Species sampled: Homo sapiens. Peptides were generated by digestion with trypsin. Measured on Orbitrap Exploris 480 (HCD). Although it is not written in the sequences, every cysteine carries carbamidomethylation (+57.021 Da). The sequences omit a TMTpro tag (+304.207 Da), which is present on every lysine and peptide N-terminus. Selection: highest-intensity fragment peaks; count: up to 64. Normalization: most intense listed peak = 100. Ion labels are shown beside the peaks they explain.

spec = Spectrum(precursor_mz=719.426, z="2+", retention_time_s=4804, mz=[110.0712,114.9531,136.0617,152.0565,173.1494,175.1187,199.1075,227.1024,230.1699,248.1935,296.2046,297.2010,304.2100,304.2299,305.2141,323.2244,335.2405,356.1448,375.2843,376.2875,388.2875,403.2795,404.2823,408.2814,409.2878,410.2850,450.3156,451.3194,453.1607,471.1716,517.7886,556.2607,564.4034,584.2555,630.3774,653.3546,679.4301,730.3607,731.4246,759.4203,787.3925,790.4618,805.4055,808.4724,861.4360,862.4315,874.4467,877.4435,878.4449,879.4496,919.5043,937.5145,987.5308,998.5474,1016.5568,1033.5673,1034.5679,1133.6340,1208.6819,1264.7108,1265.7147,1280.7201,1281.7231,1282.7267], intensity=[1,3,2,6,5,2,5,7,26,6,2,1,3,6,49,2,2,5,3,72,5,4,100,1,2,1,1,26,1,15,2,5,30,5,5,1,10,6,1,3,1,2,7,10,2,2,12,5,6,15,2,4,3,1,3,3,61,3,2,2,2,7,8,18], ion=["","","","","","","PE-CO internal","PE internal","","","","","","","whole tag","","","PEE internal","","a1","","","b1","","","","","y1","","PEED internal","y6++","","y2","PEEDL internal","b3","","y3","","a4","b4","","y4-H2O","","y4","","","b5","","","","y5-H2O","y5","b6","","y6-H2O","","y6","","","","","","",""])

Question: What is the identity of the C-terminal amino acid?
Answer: Lysine, written K.

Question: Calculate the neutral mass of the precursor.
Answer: 1436.837 Da = 2 × (m/z − 1.00728).

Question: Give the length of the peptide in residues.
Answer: 7 residues long.

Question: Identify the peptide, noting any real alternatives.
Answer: VPEEDLK (confidence 99%)

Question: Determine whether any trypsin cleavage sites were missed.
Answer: No.

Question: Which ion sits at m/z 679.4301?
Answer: Ion: y3. m/z: 679.4301. Corresponds to the last 3 residues (DLK), charge 1+.

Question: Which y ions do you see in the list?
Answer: y1, y2, y3, y4, y5 and y6.

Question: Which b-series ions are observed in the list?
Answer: b1, b3, b4, b5 and b6.